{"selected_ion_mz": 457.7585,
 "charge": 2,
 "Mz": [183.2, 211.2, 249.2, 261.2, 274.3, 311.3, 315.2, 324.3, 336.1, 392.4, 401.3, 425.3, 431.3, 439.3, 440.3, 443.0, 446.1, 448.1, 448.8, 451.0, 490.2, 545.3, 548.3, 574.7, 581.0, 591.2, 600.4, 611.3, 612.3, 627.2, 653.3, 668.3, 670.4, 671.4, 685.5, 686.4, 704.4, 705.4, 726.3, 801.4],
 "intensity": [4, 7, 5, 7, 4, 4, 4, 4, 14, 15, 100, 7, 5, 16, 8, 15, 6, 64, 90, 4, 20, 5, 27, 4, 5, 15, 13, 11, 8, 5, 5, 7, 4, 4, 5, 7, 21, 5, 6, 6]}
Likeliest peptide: IPLTPSMR
Reliability: highly likely, 95%
Modified residues: none | Molecular formula: C40H71N11O11S | Theoretical neutral mass: 913.5055 Da | Explained intensity: 53% | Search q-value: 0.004 | From protein: Dynein beta chain, ciliary (CGI_10005381, K1PAG1) | Position in protein: 2233-2240 | Species: Magallana gigas
Matched peaks: a2 = 183.2, b2 = 211.2, b3 = 324.3, y7-H2O 2+ = 392.4, y7 2+ = 401.3, b4 = 425.3, precursor-H2O 2+ = 448.8, y4 = 490.2, y5 = 591.2, y6-H2O = 686.4, y6 = 704.4, y6 13C = 705.4, y7 = 801.4

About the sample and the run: The sample originates from Magallana gigas. Conditions of this sample: material: gill mitochondria; extract: phosphoprotein-enriched mitochondrial proteins. Proteolysis was carried out with trypsin. Fragment tolerance: 0.5 m/z.